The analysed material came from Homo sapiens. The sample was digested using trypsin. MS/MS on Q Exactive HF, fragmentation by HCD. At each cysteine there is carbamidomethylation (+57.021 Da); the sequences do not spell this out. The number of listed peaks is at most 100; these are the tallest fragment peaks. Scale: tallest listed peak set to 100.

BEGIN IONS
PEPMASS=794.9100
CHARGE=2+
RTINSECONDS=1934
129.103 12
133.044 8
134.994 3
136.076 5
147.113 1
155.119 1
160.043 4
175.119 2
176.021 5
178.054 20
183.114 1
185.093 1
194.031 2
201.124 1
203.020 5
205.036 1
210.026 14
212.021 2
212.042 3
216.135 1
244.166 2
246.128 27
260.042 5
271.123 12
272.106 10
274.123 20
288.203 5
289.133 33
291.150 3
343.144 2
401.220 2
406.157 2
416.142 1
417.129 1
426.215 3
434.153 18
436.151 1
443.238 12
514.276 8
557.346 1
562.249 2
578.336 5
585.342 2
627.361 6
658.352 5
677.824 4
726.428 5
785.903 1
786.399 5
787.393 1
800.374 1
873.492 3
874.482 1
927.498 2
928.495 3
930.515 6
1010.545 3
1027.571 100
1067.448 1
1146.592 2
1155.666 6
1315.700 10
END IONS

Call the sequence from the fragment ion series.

Precursor m/z 794.9100, charge 2+, neutral mass 1587.805 Da.

y ladder (C-terminus first), start = water + proton (19.018):
y1 175.119: +156.101 = R
y? 443.238: +268.119 = a gap that could be H + M
y? 514.276: +71.038 = A
y? 627.361: +113.085 = L/I
y? 726.428: +99.067 = V
y? 873.492: +147.064 = F
y? 930.515: +57.023 = G
y? 1027.571: +97.056 = P
y? 1155.666: +128.095 = K
y? 1315.700: +160.034 = C(+57.02)
From the last y ion to the whole peptide (MH+): 273.11 = a gap that could be C(+57.02) + L/I, or S + W

From a start of one proton (1.007), the b ions read from the N-terminal end:
b2 274.123: +273.116 = a gap that could be C(+57.02) + L/I, or S + W
b3 434.153: +160.030 = C(+57.02)
b4 562.249: +128.096 = K
b? 1146.592: +584.343 = an open gap

Reading, N- to C-terminus: <273.116>CKPGFVLA<268.119>R (unresolved stretches are given as masses). L is written for L/I.

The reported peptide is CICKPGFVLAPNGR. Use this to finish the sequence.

273.116 Da is C[+57.0215]I, whose residues add up to 273.115.
268.119 Da is PNG, whose residues add up to 268.117.
Whole peptide: calculated 1587.801 Da, measured 1587.805.

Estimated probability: 0.99
Fragment assignments: 133.044 a1, 175.119 y1, 246.128 a2, 274.123 b2, 289.133 internal-CK, 401.220 internal-PGFV, 406.157 a3, 416.142 b3-H2O, 426.215 y4-NH3, 434.153 b3, 443.238 y4, 514.276 y5, 562.249 b4, 578.336 y11 2+, 585.342 internal-PGFVLA, 627.361 y6, 658.352 y12 2+, 726.428 y7, 785.903 precursor-H2O 2+, 786.399 precursor-NH3 2+, 873.492 y8, 930.515 y9, 1010.545 y10-NH3, 1027.571 y10, 1146.592 b10, 1155.666 y11, 1315.700 y12